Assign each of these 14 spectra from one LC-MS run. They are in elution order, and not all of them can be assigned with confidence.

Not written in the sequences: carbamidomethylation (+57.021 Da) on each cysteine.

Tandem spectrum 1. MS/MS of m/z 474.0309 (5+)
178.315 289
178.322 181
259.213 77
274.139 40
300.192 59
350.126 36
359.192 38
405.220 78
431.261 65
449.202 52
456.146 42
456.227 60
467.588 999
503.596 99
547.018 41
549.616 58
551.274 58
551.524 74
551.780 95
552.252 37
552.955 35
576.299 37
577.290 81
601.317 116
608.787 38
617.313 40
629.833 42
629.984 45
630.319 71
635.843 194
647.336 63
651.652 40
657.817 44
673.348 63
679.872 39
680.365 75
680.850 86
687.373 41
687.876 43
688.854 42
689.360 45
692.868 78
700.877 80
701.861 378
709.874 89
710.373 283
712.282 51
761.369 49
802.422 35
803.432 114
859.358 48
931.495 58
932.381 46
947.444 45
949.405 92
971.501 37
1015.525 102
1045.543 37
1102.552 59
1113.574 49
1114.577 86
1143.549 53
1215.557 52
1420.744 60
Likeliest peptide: ADGPGHCKGRVEVKHQNQWY
Match confidence: 90%
Mods: only the fixed ones
Molecular formula: C102H152N34O30S
Explained intensity: 11%
Backbone bonds with an ion: 9 of 19
Peak identities: 551.780 -> y8(2+) | 859.358 -> z6 | 1215.557 -> z9 +EVK | 657.817 -> z10(2+) +V | 651.652 -> z15(3+) | 552.252 -> c6 | 712.282 -> c7 +C | 449.202 -> c9(2+) +KG | 503.596 -> c14(3+) | 629.984 -> c17(3+) +HQN | 630.319 -> c17(3+) M+1

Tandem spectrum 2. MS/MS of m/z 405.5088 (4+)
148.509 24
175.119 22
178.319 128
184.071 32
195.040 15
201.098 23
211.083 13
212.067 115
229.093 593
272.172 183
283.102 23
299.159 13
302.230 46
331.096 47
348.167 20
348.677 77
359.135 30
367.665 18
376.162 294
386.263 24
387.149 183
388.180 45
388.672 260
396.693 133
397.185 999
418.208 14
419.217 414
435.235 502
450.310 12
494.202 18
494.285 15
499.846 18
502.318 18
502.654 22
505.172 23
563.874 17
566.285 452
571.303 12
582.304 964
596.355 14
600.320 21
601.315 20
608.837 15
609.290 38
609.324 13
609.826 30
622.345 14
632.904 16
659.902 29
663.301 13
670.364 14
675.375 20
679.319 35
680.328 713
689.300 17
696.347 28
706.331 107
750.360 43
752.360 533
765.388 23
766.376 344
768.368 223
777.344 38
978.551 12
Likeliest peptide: KRKVIEKVQHIQL
Match confidence: 90%
Mods: none
Molecular formula: C73H131N23O18
Explained intensity: 3%
Backbone bonds with an ion: 7 of 12
Peak identities: 494.285 -> z4 | 622.345 -> z5 +Q | 978.551 -> z8 +EKV | 659.902 -> z11(2+) +KVI | 302.230 -> c2 +KR | 386.263 -> c6(2+) | 450.310 -> c7(2+) +K | 499.846 -> c8(2+) +V | 563.874 -> c9(2+) +Q | 502.318 -> c12(3+) +HIQ | 502.654 -> c12(3+) M+1

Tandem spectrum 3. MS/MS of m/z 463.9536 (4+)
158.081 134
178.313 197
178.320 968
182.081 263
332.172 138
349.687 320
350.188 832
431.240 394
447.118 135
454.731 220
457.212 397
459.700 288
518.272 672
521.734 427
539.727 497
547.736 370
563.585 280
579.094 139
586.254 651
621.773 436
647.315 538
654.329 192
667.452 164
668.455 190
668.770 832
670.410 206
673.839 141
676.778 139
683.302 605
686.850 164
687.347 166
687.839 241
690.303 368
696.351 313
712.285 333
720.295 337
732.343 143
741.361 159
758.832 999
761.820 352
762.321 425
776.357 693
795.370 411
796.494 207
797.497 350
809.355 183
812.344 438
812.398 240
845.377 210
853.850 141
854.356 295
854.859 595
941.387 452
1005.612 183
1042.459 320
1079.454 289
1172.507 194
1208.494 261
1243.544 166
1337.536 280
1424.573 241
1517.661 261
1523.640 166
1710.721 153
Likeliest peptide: QWVSEEHEEAHHTAY
Match confidence: 99%
Mods: none
Molecular formula: C81H109N23O28
Explained intensity: 64%
Backbone bonds with an ion: 14 of 14
Peak identities: 182.081 -> y1 +Y | 547.736 -> y9(2+) | 676.778 -> y11(2+) +EE | 720.295 -> y12(2+) +S | 683.302 -> z6 | 812.344 -> z7 +E | 941.387 -> z8 +E | 539.727 -> z9(2+) +H | 668.770 -> z11(2+) +EE | 712.285 -> z12(2+) +S | 761.820 -> z13(2+) +V | 854.859 -> z14(2+) +W | 332.172 -> c2 +QW | 431.240 -> c3 +V | 518.272 -> c4 +S | 647.315 -> c5 +E | 776.357 -> c6 +E | 457.212 -> c7(2+) +H | 1042.459 -> c8 +E | 521.734 -> c8(2+) | 586.254 -> c9(2+) +E | 621.773 -> c10(2+) +A | 690.303 -> c11(2+) +H | 758.832 -> c12(2+) +H | 809.355 -> c13(2+) +T | 563.585 -> c14(3+) +A | 1079.454 -> z9+H | 1337.536 -> z11+H | 1424.573 -> z12+H | 1523.640 -> z13+H | 1208.494 -> b10-NH3 | 459.700 -> prec-NH3(4+) | 762.321 -> z13(2+) M+1

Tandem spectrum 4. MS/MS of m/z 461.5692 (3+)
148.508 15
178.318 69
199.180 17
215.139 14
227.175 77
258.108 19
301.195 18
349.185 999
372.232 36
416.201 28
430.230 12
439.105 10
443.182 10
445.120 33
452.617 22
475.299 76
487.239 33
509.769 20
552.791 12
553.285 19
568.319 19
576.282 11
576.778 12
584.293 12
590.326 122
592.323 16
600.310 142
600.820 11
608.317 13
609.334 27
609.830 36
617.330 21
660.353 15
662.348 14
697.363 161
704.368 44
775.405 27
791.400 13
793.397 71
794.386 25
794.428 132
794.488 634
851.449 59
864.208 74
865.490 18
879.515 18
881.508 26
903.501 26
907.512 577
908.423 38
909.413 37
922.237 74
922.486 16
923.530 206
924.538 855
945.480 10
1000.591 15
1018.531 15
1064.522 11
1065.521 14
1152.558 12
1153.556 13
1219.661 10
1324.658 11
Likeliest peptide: TISRDNSQSIVY
Match confidence: 90%
Mods: none
Molecular formula: C58H95N17O22
Explained intensity: 10%
Backbone bonds with an ion: 7 of 11
Peak identities: 609.334 -> y5 | 794.386 -> z7 | 909.413 -> z8 +D | 1065.521 -> z9 +R | 1152.558 -> z10 +S | 576.778 -> z10(2+) | 215.139 -> b2 +TI | 475.299 -> c4 | 590.326 -> c5 +D | 704.368 -> c6 +N | 791.400 -> c7 +S | 609.830 -> c11(2+) | 908.423 -> y8-NH3 | 1064.522 -> y9-NH3 | 576.282 -> y10-NH3(2+) | 1153.556 -> z10+H

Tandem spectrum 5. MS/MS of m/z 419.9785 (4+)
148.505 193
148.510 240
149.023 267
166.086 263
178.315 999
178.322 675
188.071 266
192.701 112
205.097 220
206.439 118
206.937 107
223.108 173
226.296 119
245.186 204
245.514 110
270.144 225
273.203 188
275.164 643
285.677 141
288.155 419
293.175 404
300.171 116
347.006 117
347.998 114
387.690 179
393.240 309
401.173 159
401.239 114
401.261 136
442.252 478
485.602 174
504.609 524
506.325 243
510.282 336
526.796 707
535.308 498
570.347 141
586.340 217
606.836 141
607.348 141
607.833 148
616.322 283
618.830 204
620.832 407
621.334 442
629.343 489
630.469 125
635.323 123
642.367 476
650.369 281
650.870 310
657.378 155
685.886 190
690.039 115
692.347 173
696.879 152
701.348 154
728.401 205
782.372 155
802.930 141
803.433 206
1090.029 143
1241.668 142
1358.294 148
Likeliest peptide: GNPRKSKLICQATGF
Match confidence: 99%
Mods: only the fixed ones
Molecular formula: C72H121N23O21S
Explained intensity: 31%
Backbone bonds with an ion: 11 of 14
Peak identities: 166.086 -> y1 +F | 223.108 -> y2 +G | 618.830 -> z11(2+) | 696.879 -> z12(2+) +R | 485.602 -> b13(3+) | 504.609 -> b14(3+) +G | 442.252 -> c4 | 570.347 -> c5 +K | 285.677 -> c5(2+) | 657.378 -> c6 +S | 393.240 -> c7(2+) +K | 506.325 -> c9(2+) +LI | 586.340 -> c10(2+) +C | 650.369 -> c11(2+) +Q | 685.886 -> c12(2+) +A | 510.282 -> c14(3+) +TG | 205.097 -> y2-H2O | 535.308 -> b5-H2O | 650.870 -> c11(2+) M+1

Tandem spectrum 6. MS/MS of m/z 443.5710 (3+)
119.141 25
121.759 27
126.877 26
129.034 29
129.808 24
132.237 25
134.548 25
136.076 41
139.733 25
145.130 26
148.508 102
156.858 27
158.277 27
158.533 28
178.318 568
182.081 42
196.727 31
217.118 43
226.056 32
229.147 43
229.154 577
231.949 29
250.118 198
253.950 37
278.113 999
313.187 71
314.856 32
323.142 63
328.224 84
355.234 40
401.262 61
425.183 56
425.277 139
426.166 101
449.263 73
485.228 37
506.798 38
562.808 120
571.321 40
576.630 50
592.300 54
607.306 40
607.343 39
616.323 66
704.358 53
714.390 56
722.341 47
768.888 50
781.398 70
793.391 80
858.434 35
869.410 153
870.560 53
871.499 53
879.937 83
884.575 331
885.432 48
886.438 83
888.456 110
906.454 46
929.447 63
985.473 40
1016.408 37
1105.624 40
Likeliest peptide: VRQSPEKGLEW
Match confidence: 90%
Mods: none
Molecular formula: C59H93N17O18
Explained intensity: 9%
Backbone bonds with an ion: 6 of 10
Peak identities: 858.434 -> y7 | 616.323 -> z5 | 929.447 -> z8 +SPE | 607.306 -> z10(2+) +RQ | 562.808 -> b10(2+) | 401.262 -> c3 +VRQ | 714.390 -> c6 +SPE | 506.798 -> c9(2+) +KGL | 571.321 -> c10(2+) +E

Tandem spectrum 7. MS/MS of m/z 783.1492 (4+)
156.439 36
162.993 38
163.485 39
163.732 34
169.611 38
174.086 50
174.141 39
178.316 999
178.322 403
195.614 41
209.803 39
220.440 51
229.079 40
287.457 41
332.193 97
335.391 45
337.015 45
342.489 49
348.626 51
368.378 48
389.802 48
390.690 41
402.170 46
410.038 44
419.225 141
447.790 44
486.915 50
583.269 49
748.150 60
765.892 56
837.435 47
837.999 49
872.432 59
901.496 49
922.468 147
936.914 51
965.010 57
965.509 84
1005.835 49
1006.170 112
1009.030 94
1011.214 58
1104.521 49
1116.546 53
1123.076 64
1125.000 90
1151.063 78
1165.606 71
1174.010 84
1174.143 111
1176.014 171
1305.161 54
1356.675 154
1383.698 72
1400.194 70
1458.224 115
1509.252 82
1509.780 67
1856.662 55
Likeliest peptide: KADSSPVKAGVETTTPSKQSNNKYAASSYL
Match confidence: 90%
Mods: none
Molecular formula: C134H217N37O49
Explained intensity: 20%
Backbone bonds with an ion: 9 of 29
Peak identities: 1151.063 -> z22(2+) | 1356.675 -> z26(2+) | 1400.194 -> z27(2+) +S | 332.193 -> c3 +KAD | 419.225 -> c4 +S | 901.496 -> c9 | 837.435 -> c17(2+) | 965.509 -> c19(2+) +KQ | 1009.030 -> c20(2+) +S | 1123.076 -> c22(2+) +NN | 1005.835 -> c29(3+) | 1006.170 -> c29(3+) M+1

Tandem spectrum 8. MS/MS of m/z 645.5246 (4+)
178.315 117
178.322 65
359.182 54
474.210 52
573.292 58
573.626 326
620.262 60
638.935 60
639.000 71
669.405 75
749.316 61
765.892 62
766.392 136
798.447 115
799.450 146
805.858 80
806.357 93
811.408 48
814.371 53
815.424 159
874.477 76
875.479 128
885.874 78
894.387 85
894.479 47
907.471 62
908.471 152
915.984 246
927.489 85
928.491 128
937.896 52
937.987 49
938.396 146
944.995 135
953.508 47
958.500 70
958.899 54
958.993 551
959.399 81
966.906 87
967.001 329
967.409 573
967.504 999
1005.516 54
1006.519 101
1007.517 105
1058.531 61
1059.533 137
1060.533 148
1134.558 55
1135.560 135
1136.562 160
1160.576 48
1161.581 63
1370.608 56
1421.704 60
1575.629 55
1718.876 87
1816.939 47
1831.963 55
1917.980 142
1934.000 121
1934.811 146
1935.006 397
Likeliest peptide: RSEELCPLSCPPHSHYEACSY
Match confidence: 60%
Peak identities: 894.387 -> b15(2+) | 885.874 -> b15-NH3(2+) | 967.409 -> b16-NH3(2+)

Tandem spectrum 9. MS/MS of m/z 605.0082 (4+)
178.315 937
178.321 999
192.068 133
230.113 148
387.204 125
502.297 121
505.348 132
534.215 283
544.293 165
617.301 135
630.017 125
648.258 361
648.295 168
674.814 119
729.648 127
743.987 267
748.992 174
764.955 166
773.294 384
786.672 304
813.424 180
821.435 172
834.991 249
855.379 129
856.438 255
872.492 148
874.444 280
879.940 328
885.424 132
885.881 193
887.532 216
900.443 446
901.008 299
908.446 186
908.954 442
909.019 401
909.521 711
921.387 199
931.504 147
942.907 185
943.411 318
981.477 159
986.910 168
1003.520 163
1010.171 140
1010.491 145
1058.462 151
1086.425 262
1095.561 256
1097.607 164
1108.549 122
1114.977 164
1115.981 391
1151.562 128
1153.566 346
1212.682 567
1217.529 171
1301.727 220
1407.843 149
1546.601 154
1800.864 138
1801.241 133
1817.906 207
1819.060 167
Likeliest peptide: DGDQTNDWHDSQEKPAMEKW
Match confidence: 99%
Mods: none
Molecular formula: C102H145N29O38S
Explained intensity: 22%
Backbone bonds with an ion: 10 of 19
Peak identities: 617.301 -> y10(2+) | 674.814 -> y11(2+) +D | 748.992 -> y18(3+) | 648.295 -> z5 | 942.907 -> z15(2+) | 1114.977 -> z18(2+) +DQT | 534.215 -> c5 | 648.258 -> c6 +N | 1086.425 -> c9 +DWH | 773.294 -> c13(2+) | 921.387 -> c16(2+) +KPA | 986.910 -> c17(2+) +M | 743.987 -> c19(3+) +EK | 874.444 -> z7+H | 943.411 -> z15(2+) M+1

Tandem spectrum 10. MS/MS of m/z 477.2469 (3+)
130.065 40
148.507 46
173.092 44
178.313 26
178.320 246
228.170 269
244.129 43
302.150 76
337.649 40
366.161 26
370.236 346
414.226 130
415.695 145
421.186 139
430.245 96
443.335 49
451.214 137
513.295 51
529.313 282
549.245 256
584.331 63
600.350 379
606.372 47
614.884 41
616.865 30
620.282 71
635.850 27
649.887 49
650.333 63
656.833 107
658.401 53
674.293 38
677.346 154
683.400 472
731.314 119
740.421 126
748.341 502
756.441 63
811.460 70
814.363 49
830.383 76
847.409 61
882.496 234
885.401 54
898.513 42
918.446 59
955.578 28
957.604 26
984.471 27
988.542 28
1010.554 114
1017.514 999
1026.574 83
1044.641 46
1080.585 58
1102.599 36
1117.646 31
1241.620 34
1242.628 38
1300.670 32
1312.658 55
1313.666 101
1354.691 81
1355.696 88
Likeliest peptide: TAACQAAGVAVKPW
Match confidence: 99%
Mods: only the fixed ones
Molecular formula: C63H100N18O18S
Explained intensity: 71%
Backbone bonds with an ion: 12 of 13
Peak identities: 302.150 -> y2 +PW | 430.245 -> y3 +K | 529.313 -> y4 +V | 600.350 -> y5 +A | 756.441 -> y7 +GV | 898.513 -> y9 +AA | 1026.574 -> y10 +Q | 414.226 -> z3 +KPW | 513.295 -> z4 +V | 584.331 -> z5 +A | 683.400 -> z6 +V | 740.421 -> z7 +G | 811.460 -> z8 +A | 882.496 -> z9 +A | 1010.554 -> z10 +Q | 1241.620 -> z12 +AC | 1312.658 -> z13 +A | 656.833 -> z13(2+) | 173.092 -> b2 +TA | 244.129 -> b3 +A | 674.293 -> b7 | 731.314 -> b8 +G | 830.383 -> b9 +V | 421.186 -> c4 | 549.245 -> c5 +Q | 620.282 -> c6 +A | 748.341 -> c8 +AG | 847.409 -> c9 +V | 918.446 -> c10 +A | 1017.514 -> c11 +V | 1242.628 -> z12+H | 1313.666 -> z13+H | 228.170 -> VK internal

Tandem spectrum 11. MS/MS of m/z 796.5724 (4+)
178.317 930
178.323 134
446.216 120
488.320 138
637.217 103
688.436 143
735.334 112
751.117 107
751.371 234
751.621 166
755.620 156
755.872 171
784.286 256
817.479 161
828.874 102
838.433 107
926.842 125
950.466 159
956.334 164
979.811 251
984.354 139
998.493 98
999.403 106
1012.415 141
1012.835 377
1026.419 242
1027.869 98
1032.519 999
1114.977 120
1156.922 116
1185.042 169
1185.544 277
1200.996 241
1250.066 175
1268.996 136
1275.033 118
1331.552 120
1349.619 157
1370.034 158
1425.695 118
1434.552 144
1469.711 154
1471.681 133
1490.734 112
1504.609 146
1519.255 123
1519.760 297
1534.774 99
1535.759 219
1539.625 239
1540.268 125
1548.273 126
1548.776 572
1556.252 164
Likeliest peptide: CGACGNFDGDQTNDWHDSQEKPAMEKW
Match confidence: 90%
Mods: only the fixed ones
Molecular formula: C132H187N39O48S3
Explained intensity: 20%
Backbone bonds with an ion: 12 of 26
Peak identities: 446.216 -> z3 +EKW | 735.334 -> z12(2+) | 1114.977 -> z18(2+) | 1200.996 -> z20(2+) +DG | 1331.552 -> z22(2+) +NF | 637.217 -> c6 | 784.286 -> c7 +F | 956.334 -> c9 +DG | 926.842 -> c16(2+) | 984.354 -> c17(2+) +D | 1027.869 -> c18(2+) +S | 1268.996 -> c22(2+) | 1370.034 -> c24(2+) +AM | 1434.552 -> c25(2+) +E | 999.403 -> c26(3+) +K

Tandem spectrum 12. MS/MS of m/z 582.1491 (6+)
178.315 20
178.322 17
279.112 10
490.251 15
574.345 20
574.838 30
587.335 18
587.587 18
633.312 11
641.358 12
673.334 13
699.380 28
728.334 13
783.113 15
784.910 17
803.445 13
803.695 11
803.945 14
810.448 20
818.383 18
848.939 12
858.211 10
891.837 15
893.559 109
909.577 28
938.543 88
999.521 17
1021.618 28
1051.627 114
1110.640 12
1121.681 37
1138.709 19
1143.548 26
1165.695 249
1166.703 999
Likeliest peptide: TCTVTHTDLPSPLKQTISRPKGVALHRPDVY
Match confidence: 60%
Peak identities: 633.312 -> z5 | 279.112 -> c2 +TC | 818.383 -> c7 | 1143.548 -> c10 +DLP | 784.910 -> c14(2+) | 848.939 -> c15(2+) +Q | 999.521 -> c18(2+) +TIS

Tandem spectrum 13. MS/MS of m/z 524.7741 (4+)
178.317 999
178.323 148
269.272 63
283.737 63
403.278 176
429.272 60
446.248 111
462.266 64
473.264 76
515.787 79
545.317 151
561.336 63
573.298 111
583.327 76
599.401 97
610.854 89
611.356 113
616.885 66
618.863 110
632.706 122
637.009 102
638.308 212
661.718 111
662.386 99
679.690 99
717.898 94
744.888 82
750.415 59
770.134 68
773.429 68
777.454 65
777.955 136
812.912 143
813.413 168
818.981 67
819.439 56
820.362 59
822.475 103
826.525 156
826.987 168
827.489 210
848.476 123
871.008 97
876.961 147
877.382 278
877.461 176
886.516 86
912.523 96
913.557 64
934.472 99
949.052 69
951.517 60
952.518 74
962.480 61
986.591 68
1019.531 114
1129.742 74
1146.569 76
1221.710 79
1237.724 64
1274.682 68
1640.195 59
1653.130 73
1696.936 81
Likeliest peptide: VGGDNLCSGRLEVLHKGVW
Match confidence: 99%
Mods: only the fixed ones
Molecular formula: C91H146N28O27S
Explained intensity: 31%
Backbone bonds with an ion: 10 of 18
Peak identities: 618.863 -> y10(2+) | 473.264 -> z4 | 822.475 -> z7 +VLH | 951.517 -> z8 +E | 610.854 -> z10(2+) +RL | 819.439 -> z14(2+) | 962.480 -> z17(2+) +GDN | 573.298 -> c6 | 820.362 -> c8 +CS | 877.382 -> c9 +G | 1146.569 -> c11 +RL | 638.308 -> c12(2+) +E | 812.912 -> c15(2+) +VLH | 876.961 -> c16(2+) +K | 637.009 -> c18(3+) +GV | 952.518 -> z8+H | 1221.710 -> z10+H | 611.356 -> z10(2+) M+1 | 813.413 -> c15(2+) M+1 | 877.461 -> c16(2+) M+1

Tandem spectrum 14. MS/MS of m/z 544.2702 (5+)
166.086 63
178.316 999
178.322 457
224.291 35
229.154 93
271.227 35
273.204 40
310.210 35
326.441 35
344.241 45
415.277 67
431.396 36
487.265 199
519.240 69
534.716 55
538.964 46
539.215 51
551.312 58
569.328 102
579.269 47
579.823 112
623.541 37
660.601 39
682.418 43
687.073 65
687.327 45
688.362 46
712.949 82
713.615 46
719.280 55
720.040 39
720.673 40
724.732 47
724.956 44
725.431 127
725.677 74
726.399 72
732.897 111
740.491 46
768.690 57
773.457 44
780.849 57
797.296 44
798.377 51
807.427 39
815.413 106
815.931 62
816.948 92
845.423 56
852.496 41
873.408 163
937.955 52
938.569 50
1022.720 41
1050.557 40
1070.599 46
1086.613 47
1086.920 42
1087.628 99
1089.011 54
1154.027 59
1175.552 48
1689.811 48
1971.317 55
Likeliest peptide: RVAAEDWKKGDTFSCMVGHEALPL
Match confidence: 90%
Mods: only the fixed ones
Molecular formula: C119H185N33O36S2
Explained intensity: 21%
Backbone bonds with an ion: 11 of 23
Peak identities: 229.154 -> y2 +PL | 780.849 -> z14(2+) | 873.408 -> z16(2+) +KG | 687.327 -> z18(3+) +WK | 725.677 -> z19(3+) +D | 768.690 -> z20(3+) +E | 273.204 -> c2 +RV | 344.241 -> c3 +A | 415.277 -> c4 +A | 845.423 -> c7 +EDW | 487.265 -> c8(2+) +K | 551.312 -> c9(2+) +K | 579.823 -> c10(2+) +G | 798.377 -> c21(3+)

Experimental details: Organism(s): Homo sapiens. Sample conditions: method: Orbitrap Fusion Lumos, chymotrypsin digest, EThcD. Proteins were proteolysed with chymotrypsin. Precursors were fragmented using EThcD.